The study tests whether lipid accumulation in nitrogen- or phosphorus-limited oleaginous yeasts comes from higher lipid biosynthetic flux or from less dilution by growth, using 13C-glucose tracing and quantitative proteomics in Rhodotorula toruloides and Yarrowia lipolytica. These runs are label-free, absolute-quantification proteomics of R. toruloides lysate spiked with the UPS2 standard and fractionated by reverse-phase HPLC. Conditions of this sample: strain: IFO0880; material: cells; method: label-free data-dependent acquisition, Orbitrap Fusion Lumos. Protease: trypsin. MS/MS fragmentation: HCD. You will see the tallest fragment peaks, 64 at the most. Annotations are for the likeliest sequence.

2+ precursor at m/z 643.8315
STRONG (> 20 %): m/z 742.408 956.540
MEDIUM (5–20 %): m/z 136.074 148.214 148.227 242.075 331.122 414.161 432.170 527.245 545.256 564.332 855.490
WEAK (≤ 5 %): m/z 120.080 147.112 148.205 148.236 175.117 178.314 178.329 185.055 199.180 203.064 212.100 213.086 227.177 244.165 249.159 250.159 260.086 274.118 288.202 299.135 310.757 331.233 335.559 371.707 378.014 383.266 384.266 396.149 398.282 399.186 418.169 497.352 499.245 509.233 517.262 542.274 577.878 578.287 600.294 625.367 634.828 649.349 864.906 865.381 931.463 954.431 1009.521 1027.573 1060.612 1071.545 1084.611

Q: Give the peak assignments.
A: 175.117 (y1 +R), 288.202 (y2 +I), 742.408 (y6), 371.707 (y6^2+), 855.490 (y7 +L), 956.540 (y8 +T), 1027.573 (y9 +A), 1084.611 (y10 +G), 203.064 (b2 +DS), 260.086 (b3 +G), 331.122 (b4 +A), 432.170 (b5 +T), 545.256 (b6 +L), 185.055 (b2-18), 242.075 (b3-18), 414.161 (b5-18), 527.245 (b6-18), 517.262 (a6), 634.828 (parent-18^2+)

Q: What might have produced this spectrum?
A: DSGATLPVEEIR
Confidence: 0.99

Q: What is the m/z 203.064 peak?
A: The ion b2 accounts for m/z 203.064: the first 2 residues (DS), charge 1+.

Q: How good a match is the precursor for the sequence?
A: The error is -2.3 ppm, given a calculated m/z of 643.8330.

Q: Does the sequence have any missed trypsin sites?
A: Missed cleavages: none.